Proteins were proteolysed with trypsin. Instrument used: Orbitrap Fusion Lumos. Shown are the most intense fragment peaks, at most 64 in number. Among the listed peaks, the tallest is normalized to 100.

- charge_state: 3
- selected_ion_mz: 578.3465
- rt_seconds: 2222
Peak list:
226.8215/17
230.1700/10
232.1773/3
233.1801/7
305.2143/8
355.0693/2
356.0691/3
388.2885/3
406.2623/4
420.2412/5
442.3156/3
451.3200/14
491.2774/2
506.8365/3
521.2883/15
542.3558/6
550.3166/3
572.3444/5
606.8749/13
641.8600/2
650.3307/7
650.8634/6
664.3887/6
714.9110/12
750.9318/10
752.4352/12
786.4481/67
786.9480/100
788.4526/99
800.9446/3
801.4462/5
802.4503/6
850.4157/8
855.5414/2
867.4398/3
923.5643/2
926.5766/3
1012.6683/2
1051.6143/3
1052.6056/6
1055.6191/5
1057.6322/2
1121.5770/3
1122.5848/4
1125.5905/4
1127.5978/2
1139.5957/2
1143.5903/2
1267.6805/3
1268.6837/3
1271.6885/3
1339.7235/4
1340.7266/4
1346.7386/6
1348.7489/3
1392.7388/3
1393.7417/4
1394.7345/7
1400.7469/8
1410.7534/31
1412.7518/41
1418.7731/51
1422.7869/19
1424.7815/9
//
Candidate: (tmtpro)-TDQ(deam)AEK(tmtpro)K(tmtpro)
Confidence: very likely
Elemental formula: C57[13C]21H132N12[15N]6O24
Share of listed intensity explained: 14%
Neutral mass: 1732.018 Da
Fragment annotation: cleaved tag at 305.2143; b1 at 406.2623; y2²⁺ at 442.3156; y1 at 451.3200; y3²⁺ at 506.8365; b2 at 521.2883; y4²⁺ at 542.3558; parent-H2O³⁺ at 572.3444; y5²⁺ at 606.8749; b6²⁺ at 641.8600; b3 at 650.3307; y6²⁺ at 664.3887; b5 at 850.4157; y3 at 1012.6683